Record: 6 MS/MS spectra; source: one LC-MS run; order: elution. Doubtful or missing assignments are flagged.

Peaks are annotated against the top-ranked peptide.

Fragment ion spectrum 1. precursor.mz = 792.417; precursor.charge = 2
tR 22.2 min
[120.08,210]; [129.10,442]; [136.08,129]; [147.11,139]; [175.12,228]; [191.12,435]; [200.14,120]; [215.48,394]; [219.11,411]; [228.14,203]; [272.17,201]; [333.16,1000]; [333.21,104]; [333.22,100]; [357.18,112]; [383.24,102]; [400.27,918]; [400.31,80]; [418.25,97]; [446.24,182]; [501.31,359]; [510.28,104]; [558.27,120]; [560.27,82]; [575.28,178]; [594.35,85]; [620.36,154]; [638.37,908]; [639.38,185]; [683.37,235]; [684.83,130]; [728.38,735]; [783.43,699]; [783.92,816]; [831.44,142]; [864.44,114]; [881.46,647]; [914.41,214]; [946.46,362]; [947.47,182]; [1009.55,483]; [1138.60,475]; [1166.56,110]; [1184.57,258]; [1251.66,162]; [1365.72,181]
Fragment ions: 147.11 y1 +K | 400.27 y3 +PR | 501.31 y4 +T | 638.37 y5 +H | 881.46 y7 +QN[Deamidated] | 1009.55 y8 +K | 1138.60 y9 +E | 1251.66 y10 +L | 1365.72 y11 +N | 683.37 y11++ | 219.11 b2 +AF | 333.16 b3 +N | 446.24 b4 +L | 575.28 b5 +E | 831.44 b7 +KQ | 946.46 b8 +N[Deamidated] | 1184.57 b10 +HT | 129.10 y1-H2O | 383.24 y3-NH3 | 620.36 y5-H2O | 864.44 y7-NH3 | 1166.56 b10-H2O | 191.12 a2 | 418.25 a4 | 783.92 precursor-NH3++ | 200.14 int(NL-CO) | 228.14 int(NL) | 357.18 int(NLE) | 120.08 immonium F
Putative peptide: AFNLEKQN[Deamidated]HTPRK [0.98]
Formula: C69H110N22O21
Theoretical neutral mass: 1582.8216 Da
Matched intensity: 73%
From protein: Non-POU domain-containing octamer-binding protein (Nono, Q99K48)
Taxon: Mus musculus

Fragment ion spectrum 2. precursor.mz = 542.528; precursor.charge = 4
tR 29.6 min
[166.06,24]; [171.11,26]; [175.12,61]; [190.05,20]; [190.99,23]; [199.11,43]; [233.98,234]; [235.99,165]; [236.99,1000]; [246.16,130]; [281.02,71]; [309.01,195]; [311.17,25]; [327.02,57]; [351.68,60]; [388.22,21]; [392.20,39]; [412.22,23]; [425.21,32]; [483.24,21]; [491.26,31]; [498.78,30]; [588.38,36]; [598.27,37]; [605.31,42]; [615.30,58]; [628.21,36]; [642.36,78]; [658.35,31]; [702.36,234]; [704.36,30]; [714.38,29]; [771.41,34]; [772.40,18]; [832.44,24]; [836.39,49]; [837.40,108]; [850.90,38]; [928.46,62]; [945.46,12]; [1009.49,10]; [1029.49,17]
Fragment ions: 392.20 y3 +NMK | 491.26 y4 +V | 605.31 y5 +N | 702.36 y6 +P | 351.68 y6++ | 928.46 y8 +PE | 1029.49 y9 +T | 615.30 b5 | 1009.49 b9 | 483.24 b4-NH3 | 598.27 b5-NH3 | 772.40 b14-H2O++ | 311.17 int(PNV) | 388.22 int(SAKT) | 425.21 int(PNVN)
Putative peptide: KELEDVHSAKTPEPNVNMK via the M+1 peak [0.99]
Formula: C92H152N26O32S
Theoretical neutral mass: 2165.0787 Da
Matched intensity: 21%
From protein: Elongator complex protein 4 (Elp4, Q9ER73)
Taxon: Mus musculus

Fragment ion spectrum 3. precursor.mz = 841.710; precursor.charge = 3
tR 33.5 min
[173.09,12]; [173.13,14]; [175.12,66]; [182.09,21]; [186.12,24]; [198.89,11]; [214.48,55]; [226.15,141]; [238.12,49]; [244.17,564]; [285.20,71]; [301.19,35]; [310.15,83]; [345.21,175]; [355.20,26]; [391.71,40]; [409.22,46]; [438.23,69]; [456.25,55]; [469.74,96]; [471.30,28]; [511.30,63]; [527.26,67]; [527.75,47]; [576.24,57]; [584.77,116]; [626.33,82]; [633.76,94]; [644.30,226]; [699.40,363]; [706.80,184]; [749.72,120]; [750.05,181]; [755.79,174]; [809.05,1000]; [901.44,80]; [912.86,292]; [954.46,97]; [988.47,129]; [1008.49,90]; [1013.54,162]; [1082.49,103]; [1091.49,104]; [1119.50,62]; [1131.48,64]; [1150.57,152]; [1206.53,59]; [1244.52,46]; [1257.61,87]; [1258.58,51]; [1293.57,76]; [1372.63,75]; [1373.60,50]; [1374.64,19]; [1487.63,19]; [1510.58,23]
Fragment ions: 244.17 y2 +PK | 345.21 y3 +T | 699.40 y7 | 1013.54 y9 +WQ | 1257.61 y11 +ED | 1372.63 y12 +D | 285.20 b2 +RK | 511.30 b4 +PE | 626.33 b5 +D | 391.71 b6++ +R | 576.24 b9++ +S[Phospho]SD | 633.76 b10++ +D | 1510.58 b12 +ED | 755.79 b12++ | 912.86 b14++ +WQ | 226.15 y2-H2O | 469.74 b8-H3PO4++ | 527.26 b9-H3PO4++ | 584.77 b10-H3PO4++ | 706.80 b12-H3PO4++ | 1091.49 b19-H3PO4++ | 1131.48 b19-H2O++ | 809.05 precursor-H3PO4+++ | 355.20 int(KPE) | 456.25 int(PGTVT)
Putative peptide: RKPEDRS[Phospho]SDDEDWQPGTVTPK [0.55]; or RKPEDRSS[Phospho]DDEDWQPGTVTPK [0.40]
Same sequence; the site is what is uncertain.
From protein: DNA repair and recombination protein RAD54-like (Rad54l, P70270)
Taxon: Mus musculus

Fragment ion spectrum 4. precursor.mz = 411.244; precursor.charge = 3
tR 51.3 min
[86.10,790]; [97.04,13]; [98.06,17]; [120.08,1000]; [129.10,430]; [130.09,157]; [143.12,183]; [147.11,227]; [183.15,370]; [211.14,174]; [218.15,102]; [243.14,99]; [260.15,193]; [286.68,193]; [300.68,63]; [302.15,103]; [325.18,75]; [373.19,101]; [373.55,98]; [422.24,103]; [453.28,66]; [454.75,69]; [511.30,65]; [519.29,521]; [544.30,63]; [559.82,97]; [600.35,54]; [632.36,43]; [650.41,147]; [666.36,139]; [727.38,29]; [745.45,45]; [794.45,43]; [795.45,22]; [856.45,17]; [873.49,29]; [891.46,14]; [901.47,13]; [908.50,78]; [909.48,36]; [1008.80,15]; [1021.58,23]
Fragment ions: 147.11 y1 +K | 218.15 y2 +A | 422.24 y4 +GF | 519.29 y5 +P | 260.15 y5++ | 666.36 y6 +F | 794.45 y7 +K | 908.50 y8 +N | 454.75 y8++ | 1021.58 y9 +L | 511.30 y9++ | 559.82 y10++ +P | 373.55 y10+++ | 211.14 b2 +LP | 129.10 y1-H2O | 130.09 y1-NH3 | 183.15 a2 | 243.14 int(NK) | 302.15 int(FPG) | 373.19 int(PGFA) | 453.28 int(PLNK) | 600.35 int(PLNKF) | 86.10 immonium L/I | 120.08 immonium F
Putative peptide: LPLNKFPGFAK [0.99]
Formula: C61H94N14O13
Theoretical neutral mass: 1230.7125 Da
Matched intensity: 83%
From protein: Sorting nexin-9 (Snx9, Q91VH2)
Taxon: Mus musculus

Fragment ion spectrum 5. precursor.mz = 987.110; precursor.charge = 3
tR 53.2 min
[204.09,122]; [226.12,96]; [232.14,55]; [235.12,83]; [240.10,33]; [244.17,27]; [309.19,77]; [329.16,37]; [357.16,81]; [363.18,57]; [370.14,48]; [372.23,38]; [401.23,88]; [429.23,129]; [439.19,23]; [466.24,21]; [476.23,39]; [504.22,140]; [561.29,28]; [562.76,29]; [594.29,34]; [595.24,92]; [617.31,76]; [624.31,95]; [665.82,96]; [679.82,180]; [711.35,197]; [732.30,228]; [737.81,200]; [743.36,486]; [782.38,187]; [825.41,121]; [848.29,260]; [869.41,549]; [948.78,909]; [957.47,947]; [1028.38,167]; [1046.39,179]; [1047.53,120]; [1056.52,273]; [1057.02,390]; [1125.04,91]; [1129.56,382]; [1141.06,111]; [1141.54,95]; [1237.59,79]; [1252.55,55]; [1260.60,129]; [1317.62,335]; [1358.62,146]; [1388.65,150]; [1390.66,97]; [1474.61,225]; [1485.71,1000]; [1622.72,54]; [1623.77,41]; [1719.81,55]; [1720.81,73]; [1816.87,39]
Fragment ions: 232.14 y2 +GR | 466.24 y4 +YA | 624.31 y6 +GT | 711.35 y7 +S | 782.38 y8 +A | 869.41 y9 +S | 1129.56 y11 +FI | 1260.60 y12 +M | 1317.62 y13 +G | 1388.65 y14 +A | 1485.71 y15 +P | 743.36 y15++ | 1719.81 y17 +PH | 1816.87 y18 +P | 957.47 y19++ +P | 1056.52 y21++ +PT | 1125.04 y22++ +H | 1237.59 y24++ +PQ | 848.29 b8 | 1046.39 b10 +PT | 1474.61 b14 | 737.81 b14++ | 1028.38 b10-H2O | 226.12 int(PQ) | 235.12 int(HP) | 357.16 int(PAGM) | 363.18 int(PQH) | 429.23 int(PPPH) | 504.22 int(PAGMF) | 617.31 int(PAGMFI) | 1057.02 y21++ M+1 | 1720.81 y17 M+1
Putative peptide: SGSSS[Phospho]PQHPTPPPHPAGMFISASGTYAGR [0.50]; or SGSS[Phospho]SPQHPTPPPHPAGMFISASGTYAGR [0.15]; or SGS[Phospho]SSPQHPTPPPHPAGMFISASGTYAGR [0.15]; or S[Phospho]GSSSPQHPTPPPHPAGMFISASGTYAGR [0.15]
Same sequence; the site is what is uncertain.
From protein: Zinc finger protein ZIC 5 (Zic5, Q7TQ40)
Taxon: Mus musculus

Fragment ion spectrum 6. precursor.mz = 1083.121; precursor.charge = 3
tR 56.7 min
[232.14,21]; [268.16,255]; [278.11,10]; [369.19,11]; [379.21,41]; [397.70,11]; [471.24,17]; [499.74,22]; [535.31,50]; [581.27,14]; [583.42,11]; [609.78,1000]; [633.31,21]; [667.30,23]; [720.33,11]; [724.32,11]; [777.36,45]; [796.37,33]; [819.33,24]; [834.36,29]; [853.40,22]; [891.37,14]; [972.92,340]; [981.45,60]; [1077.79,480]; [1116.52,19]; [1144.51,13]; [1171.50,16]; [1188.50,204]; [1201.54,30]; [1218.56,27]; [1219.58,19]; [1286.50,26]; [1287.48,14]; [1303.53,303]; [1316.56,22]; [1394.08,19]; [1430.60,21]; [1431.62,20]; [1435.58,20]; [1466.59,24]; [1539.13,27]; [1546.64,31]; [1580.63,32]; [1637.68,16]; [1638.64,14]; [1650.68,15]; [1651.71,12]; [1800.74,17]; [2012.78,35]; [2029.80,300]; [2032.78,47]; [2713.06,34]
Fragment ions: 232.14 y2 +GR | 379.21 y3 +F | 535.31 y4 +R | 268.16 y4++ | 369.19 y6++ +SD | 397.70 y7++ +G | 471.24 y8++ +F | 499.74 y9++ +G | 581.27 y10++ +Y | 1218.56 y11 +G | 609.78 y11++ | 667.30 y12++ +D | 724.32 y13++ +N | 834.36 y15++ +GY | 891.37 y16++ +N | 972.92 y17++ +Y | 1539.13 y29++ | 633.31 b7 | 796.37 b8 +Y | 853.40 b9 +G | 1188.50 b12 +GYD | 1303.53 b13 +D | 1466.59 b14 +Y | 1580.63 b15 +N | 1637.68 b16 +G | 819.33 b16++ | 1800.74 b17 +Y | 2029.80 b19 +ND | 2713.06 b26 | 720.33 y6-NH3 | 777.36 y7-NH3 | 981.45 y9-NH3 | 1144.51 y10-NH3 | 1201.54 y11-NH3 | 1316.56 y12-NH3 | 1430.60 y13-NH3 | 1650.68 y15-NH3 | 1171.50 b12-NH3 | 1286.50 b13-NH3 | 2012.78 b19-NH3 | 278.11 int(YN)
Putative peptide: R[Methyl]GAYGGGYGGYDDYNGYNDGYGFGSDRFGR [0.85]
Formula: C143H187N41O48
Theoretical neutral mass: 3246.3452 Da
Matched intensity: 82%
From protein: Heterogeneous nuclear ribonucleoprotein H (Hnrnph1, O35737)
Taxon: Mus musculus

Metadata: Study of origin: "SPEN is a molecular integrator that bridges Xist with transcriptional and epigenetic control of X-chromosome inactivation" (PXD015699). Sampled organism(s): Mus musculus. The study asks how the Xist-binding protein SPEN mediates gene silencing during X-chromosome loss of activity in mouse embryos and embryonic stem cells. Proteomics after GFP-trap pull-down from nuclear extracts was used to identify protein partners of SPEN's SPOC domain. Nuclear extracts from 50 million cells, sonication and Benzonase digestion, overnight GFP-trap magnetic agarose immunoprecipitation, five washes. Conditions of this sample: material: nuclear extract; extract: GFP-trap immunoprecipitate. The peptides come from proteins digested with trypsin. How were the spectra acquired? On Q Exactive HF-X, using HCD.